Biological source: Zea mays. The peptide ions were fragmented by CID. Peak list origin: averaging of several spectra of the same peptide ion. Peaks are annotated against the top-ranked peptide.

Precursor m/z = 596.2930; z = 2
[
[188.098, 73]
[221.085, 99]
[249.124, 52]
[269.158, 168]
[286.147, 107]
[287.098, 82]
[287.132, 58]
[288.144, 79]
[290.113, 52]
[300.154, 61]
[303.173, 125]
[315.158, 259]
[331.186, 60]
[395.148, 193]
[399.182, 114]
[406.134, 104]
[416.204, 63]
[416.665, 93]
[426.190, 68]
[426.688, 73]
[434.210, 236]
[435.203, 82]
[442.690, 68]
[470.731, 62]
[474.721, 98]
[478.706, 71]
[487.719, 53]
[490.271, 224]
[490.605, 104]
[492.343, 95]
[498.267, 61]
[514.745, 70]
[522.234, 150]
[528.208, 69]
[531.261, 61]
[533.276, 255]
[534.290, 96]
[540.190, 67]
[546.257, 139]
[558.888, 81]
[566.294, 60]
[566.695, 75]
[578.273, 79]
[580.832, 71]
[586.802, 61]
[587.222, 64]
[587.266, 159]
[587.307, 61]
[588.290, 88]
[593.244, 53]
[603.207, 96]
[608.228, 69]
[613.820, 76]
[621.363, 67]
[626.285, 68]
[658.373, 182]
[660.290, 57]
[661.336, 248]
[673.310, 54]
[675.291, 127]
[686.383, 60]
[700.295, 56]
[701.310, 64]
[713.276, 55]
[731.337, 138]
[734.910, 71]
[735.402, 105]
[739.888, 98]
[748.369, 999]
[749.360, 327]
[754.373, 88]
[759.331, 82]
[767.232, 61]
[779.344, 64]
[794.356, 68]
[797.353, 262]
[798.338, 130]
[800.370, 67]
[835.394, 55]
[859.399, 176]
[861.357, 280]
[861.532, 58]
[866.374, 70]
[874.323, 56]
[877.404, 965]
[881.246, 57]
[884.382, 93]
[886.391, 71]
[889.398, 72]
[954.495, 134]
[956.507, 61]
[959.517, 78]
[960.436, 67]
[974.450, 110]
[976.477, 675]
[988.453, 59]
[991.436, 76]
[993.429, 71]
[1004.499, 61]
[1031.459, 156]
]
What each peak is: {"a2": 188.098, "y2-NH3": 286.147, "y2": 303.173, "b3": 315.158, "y3-H2O": 416.204, "b4-H2O": 426.190, "y3": 434.210, "y4": 533.276, "parent-H2O²⁺": 587.266, "y5": 661.336, "y6-NH3": 731.337, "y6": 748.369, "y6+i": 749.360, "y7-H2O": 859.399, "y7": 877.404, "b8": 889.398, "y8": 976.477}
First choice: NTVESQVMQR - 99%
Elemental formula: C47H82N16O18S
Theoretical neutral mass: 1190.5714 Da
Cleavages seen: 7 of 9
Stretches of unproven order: N1-T2, Q9-R10